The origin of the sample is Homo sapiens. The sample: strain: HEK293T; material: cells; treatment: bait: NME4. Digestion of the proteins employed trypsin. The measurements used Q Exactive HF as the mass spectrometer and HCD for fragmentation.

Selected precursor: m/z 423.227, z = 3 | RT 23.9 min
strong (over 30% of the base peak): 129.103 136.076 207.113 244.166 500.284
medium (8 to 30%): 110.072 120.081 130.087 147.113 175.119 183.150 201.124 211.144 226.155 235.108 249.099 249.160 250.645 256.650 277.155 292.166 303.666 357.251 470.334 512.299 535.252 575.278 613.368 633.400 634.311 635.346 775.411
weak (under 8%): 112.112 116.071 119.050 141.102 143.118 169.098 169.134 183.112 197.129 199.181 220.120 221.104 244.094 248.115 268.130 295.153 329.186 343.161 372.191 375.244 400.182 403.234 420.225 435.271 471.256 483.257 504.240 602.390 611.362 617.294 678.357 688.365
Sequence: GSPAPAVLAEEAR (75%)
Precursor neutral mass: 1266.659 Da
Assignments:
mz,ion
175.119,y1
575.278,y5
504.240,y4
688.365,y6
Probably co-isolated: YKQDVYLLPK, charge 3, m/z 422.91; its peaks: y1 147.113, y2 244.166, b2 292.166, y3 357.251, b3 420.225, y4 470.334, b4 535.252, y5 633.400